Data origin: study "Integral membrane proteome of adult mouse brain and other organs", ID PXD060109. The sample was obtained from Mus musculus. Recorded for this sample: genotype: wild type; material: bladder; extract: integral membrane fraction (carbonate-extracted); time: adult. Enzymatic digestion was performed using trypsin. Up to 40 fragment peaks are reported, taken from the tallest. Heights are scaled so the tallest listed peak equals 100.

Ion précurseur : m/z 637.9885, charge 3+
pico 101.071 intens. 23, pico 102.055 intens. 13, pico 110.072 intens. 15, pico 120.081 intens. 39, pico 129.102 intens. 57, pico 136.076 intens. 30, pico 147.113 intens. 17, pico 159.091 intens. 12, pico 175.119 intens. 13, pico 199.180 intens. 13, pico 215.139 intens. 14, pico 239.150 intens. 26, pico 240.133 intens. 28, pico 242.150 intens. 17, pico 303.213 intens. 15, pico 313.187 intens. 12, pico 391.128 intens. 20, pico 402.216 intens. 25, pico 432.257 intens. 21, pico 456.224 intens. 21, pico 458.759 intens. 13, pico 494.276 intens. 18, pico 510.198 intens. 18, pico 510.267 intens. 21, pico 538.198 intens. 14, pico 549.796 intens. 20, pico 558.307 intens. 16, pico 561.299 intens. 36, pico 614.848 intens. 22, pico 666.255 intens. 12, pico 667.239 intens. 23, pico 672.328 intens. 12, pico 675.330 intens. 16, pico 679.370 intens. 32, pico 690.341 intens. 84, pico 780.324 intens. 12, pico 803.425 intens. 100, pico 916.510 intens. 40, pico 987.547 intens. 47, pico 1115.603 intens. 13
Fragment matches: y1 +K at 147.11 | y2 +R at 303.21 | y3 +E at 432.26 | y4 +E at 561.30 | y5 +E at 690.34 | y6 +L at 803.43 | y6^2+ at 402.22 | y7 +L at 916.51 | y7^2+ at 458.76 | y8 +A at 987.55 | y8^2+ at 494.28 | y9 +Q at 1115.60 | y9^2+ at 558.31 | y10^2+ +L at 614.85 | y11^2+ +E at 679.37 | y1-H2O at 129.10 | y5-H2O at 672.33 | y9-NH3^2+ at 549.80 | b2-H2O at 239.15 | b2-NH3 at 240.13 | b2-H2O^2+ at 120.08 | b3-NH3 at 391.13 | b4-NH3 at 538.20 | b5-H2O at 666.26 | b5-NH3 at 667.24 | b6-NH3 at 780.32 | a1 at 101.07 | int(LQ) at 242.15 | int(LQA) at 313.19 | immonium E at 102.06
Matches: {"QKC[Trioxidation]FELQALLEEERK": "fairly high"}
Modified residues: trioxidation on C3
Molecular formula: C81H134N22O29S
Calculated mass: 1910.9408 Da
Precursor error: +1.5 ppm
Backbone bonds with an ion: 11 of 14
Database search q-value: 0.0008
Observed mass: 1910.944 Da